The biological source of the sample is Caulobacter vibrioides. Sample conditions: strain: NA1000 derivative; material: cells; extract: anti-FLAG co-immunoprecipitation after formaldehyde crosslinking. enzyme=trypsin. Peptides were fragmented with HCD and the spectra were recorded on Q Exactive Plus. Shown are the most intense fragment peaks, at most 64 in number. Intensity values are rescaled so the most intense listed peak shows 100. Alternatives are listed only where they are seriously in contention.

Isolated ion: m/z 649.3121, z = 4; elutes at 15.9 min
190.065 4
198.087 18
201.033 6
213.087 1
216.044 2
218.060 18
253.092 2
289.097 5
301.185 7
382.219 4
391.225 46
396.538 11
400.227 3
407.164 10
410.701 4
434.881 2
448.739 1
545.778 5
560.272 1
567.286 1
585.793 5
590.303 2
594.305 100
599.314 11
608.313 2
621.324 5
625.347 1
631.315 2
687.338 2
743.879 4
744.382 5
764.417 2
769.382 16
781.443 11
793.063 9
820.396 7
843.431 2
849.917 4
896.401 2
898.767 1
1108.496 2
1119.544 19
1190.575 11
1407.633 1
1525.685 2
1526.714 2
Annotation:
400.23  y4
781.44  y7 +PQR
391.23  y7^2
448.74  y8^2 +D
545.78  y10^2 +GH
594.31  y11^2 +P
396.54  y11^3
434.88  y12^3 +D
687.34  y13^2 +A
743.88  y14^2 +L
849.92  y16^2 +PD
769.38  y21^3
793.06  y22^3 +A
218.06  b2 +GC[Carbamidomethyl]
289.10  b3 +A
896.40  b8
1407.63  b13
382.22  y4-H2O
764.42  y7-NH3
585.79  y11-NH3^2
190.07  a2
213.09  internal-PD
253.09  internal-HD
407.16  internal-DPGH
608.31  internal-PQRPE
744.38  y14^2 13C
Top candidate: GC[Carbamidomethyl]APQRPEPDLADPGHDPQRPAGR, 90%
PTMs: carbamidomethylation on C2
Elemental formula: C107H168N38O36S
Calculated mass: 2593.2204 Da
Matched intensity: 72%
Bond coverage: 11 of 23
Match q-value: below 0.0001
Species: Caulobacter vibrioides
Residues whose order the peaks leave open: G1-C2, P4-E8, P9-D10, G15-H16, P18-R20, P21-R24